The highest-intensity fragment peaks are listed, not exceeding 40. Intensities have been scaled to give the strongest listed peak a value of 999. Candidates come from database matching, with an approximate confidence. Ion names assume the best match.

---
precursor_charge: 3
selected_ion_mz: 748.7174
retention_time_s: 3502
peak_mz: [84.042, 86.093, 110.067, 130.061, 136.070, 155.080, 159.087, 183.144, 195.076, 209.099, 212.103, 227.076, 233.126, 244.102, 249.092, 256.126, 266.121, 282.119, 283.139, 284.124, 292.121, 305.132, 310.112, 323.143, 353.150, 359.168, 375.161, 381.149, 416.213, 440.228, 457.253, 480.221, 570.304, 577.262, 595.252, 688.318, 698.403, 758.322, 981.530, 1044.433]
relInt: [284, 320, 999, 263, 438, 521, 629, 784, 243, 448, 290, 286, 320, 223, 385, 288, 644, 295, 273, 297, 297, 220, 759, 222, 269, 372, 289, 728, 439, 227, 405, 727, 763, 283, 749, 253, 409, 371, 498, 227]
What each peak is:
457.253  y4
698.403  y6
981.530  y9
440.228  y4-NH3
688.318  b6-NH3
84.042  imm Q-NH3
Interpretation: QAPFNFALPYNPADIQPNAR
Certainty: 0.60
Lower-ranked matches: n/a

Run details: Proteins were cut into peptides with trypsin.